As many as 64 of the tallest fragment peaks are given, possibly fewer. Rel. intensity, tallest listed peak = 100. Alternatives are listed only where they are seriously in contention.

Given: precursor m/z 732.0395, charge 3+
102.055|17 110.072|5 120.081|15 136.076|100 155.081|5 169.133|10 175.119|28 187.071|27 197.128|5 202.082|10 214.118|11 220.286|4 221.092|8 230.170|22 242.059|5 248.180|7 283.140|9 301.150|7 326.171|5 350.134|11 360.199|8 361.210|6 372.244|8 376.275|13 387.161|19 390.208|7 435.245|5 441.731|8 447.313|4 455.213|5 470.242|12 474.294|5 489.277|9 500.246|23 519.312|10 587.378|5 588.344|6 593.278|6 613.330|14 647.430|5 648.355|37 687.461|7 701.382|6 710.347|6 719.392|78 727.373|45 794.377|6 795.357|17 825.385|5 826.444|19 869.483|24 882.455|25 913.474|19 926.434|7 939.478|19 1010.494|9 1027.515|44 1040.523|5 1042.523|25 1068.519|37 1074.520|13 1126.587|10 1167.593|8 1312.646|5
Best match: [TMT6plex]-AAFEAYGEVNSVNLIN[Ammonia-loss]DR, 70%; or something unlisted, 30%
Neutral mass: 2193.097 Da
Assignments: y1 at 175.119 | y3 at 387.161 | y4 at 500.246 | y5 at 613.330 | y6 at 727.373 | y7 at 826.444 | y8 at 913.474 | y9 at 1027.515 | y10 at 1126.587 | y12 at 1312.646 | b2 at 372.244 | b3 at 519.312 | b4 at 648.355 | b5 at 719.392 | b6 at 882.455 | b7 at 939.478 | b8 at 1068.519 | b9 at 1167.593 | y6-NH3 at 710.347 | y9-NH3 at 1010.494 | b5-H2O at 701.382 | a8 at 1040.523 | GE internal at 187.071 | NS internal at 202.082 | VN internal at 214.118 | YG internal at 221.092 | VNS-H2O internal at 283.140 | VNS internal at 301.150 | YGE internal at 350.134 | immonium E at 102.055 | immonium F at 120.081 | immonium Y at 136.076 | whole tag at 230.170

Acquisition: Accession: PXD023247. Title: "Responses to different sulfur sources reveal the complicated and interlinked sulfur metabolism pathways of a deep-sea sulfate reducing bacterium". The analysed material came from Oceanidesulfovibrio marinus. Conditions of this sample: run type: fraction series; strain: CS1; material: cells. Protein cleavage by trypsin. Measured on Q Exactive Plus (HCD).